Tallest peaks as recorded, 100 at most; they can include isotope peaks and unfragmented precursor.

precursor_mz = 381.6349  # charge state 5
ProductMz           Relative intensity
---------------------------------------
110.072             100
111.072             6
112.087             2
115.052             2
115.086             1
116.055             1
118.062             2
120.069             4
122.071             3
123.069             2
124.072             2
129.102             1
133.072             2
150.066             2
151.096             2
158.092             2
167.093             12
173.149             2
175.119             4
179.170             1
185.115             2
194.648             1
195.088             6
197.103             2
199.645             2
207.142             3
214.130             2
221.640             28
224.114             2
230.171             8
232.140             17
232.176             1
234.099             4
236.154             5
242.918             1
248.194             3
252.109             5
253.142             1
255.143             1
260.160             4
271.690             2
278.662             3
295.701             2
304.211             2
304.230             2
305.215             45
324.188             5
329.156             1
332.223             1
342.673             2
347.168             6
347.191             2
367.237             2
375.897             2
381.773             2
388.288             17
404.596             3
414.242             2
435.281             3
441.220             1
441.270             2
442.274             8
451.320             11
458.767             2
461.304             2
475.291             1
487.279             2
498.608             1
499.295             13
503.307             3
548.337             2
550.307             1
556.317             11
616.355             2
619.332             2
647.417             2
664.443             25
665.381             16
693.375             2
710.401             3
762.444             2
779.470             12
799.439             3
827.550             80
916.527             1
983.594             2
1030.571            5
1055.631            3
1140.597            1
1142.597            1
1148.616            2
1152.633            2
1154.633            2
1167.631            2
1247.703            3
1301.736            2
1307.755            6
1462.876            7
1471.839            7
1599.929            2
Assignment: [+304.2071]-HGGHK[+304.2071]N[+0.9840]GRK[+304.2071] - almost certain
Modifications: a TMTpro tag on the N-terminus, a TMTpro tag on K5, deamidation on N6 and a TMTpro tag on K9
Calculated monoisotopic mass: 1903.1322 Da
Error: +3.1 ppm
Bonds covered: 8 of 8
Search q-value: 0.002
Protein match: Aspartyl/asparaginyl beta-hydroxylase (ASPH, Q12797)
Organism: Homo sapiens
Precursor neutral mass: 1903.138 Da
Stretches of unproven order: none
What each peak is:
451.320  y1
304.211  y2²⁺
664.443  y3
779.470  y4
404.596  y5³⁺
1462.876  y8
442.274  b1
221.640  b1²⁺
499.295  b2
556.317  b3
278.662  b3²⁺
693.375  b4
347.191  b4²⁺
375.897  b5³⁺
414.242  b6³⁺
295.701  y2-NH3²⁺
647.417  y3-NH3
762.444  y4-NH3
665.381  a4
252.109  internal GGH
329.156  internal N[+0.9840]GR
110.072  imm. H
112.087  imm. R-NH3
305.215  intact tag

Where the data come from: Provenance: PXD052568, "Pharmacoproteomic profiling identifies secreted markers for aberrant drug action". Taxonomy: Homo sapiens. Recorded for this sample: strain: HepaRG. The protease used was trypsin.